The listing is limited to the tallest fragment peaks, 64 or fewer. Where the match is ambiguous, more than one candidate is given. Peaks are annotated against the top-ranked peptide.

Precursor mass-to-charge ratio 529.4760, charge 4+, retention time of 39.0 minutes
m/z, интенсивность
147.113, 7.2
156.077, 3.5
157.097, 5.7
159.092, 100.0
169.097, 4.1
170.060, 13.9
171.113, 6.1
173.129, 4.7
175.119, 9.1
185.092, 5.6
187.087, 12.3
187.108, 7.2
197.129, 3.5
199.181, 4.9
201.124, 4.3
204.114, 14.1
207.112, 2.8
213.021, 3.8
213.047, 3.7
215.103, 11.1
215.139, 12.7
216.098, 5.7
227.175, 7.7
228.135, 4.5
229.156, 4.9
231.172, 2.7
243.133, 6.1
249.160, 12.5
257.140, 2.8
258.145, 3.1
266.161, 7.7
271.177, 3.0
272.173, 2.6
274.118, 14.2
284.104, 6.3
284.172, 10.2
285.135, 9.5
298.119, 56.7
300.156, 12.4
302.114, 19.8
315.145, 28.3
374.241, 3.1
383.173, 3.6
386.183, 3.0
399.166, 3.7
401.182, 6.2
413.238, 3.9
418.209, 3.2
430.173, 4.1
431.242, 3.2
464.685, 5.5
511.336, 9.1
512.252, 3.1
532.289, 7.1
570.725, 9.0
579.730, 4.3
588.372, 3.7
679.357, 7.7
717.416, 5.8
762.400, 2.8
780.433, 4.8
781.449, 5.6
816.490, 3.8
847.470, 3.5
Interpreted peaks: y1 147.11, y2 284.17, y3 431.24, y4 532.29, y5 679.36, b2 185.09, b7++ 399.17, b8++ 464.69, b10++ 579.73, y2-H2O 266.16, b10-H2O++ 570.73, a2 157.10
Sequence: PSQM(ox)EHAMETM(ox)MFTFHK
Posterior probability: 0.40
Runners-up: PSQM(ox)EHAMETMM(ox)FTFHK 0.30; PSQMEHAM(ox)ETM(ox)MFTFHK 0.10; PSQMEHAM(ox)ETMM(ox)FTFHK 0.10
The site of the modification is ambiguous.

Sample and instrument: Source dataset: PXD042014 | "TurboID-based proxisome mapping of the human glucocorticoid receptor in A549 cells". In terms of species, the sample is from Homo sapiens. Conditions of this sample: strain: A549; material: cells; extract: streptavidin pull-down of biotinylated proteins. Proteins were digested with trypsin. Note that the data were acquired on Q Exactive HF with HCD fragmentation.